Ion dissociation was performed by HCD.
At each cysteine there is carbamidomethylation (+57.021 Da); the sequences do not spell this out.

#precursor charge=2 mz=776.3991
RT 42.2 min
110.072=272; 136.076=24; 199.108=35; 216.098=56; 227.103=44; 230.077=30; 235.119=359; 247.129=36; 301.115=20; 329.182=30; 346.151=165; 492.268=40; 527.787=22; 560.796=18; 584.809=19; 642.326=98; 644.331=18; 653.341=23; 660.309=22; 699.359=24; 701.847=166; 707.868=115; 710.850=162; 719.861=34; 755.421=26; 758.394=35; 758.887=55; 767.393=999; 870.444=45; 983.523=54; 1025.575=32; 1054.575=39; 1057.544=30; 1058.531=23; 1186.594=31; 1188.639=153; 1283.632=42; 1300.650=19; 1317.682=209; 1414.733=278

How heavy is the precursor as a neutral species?
With 1.00728 as the proton mass, (m/z − 1.00728) × 2 = 1550.784 Da.

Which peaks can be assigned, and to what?
110.072 → imm(H)
136.076 → imm(Y)
199.108 → PE-CO internal
227.103 → PE internal
230.077 → ND internal
235.119 → b2
247.129 → y2
301.115 → AND internal
346.151 → b3-H2O
560.796 → b9++
644.331 → b11-H2O++
653.341 → b11++
660.309 → PEYNR internal
699.359 → y12-NH3++
701.847 → b12-H2O++
707.868 → y12++
710.850 → b12++
755.421 → y7
767.393 → precursor-H2O++
1025.575 → y9
1188.639 → y10
1300.650 → y11-NH3
1317.682 → y11
1414.733 → y12

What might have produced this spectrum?
#1 HPEYNRPLLANDL (prob. 0.99)

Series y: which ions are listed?
y2, y7, y9, y10, y11 and y12.

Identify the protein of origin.
Kallikrein-4 (KLK4, Q9Y5K2), residues 105 to 117.

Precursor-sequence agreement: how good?
m/z (calc) = 776.3993; error = -0.3 ppm.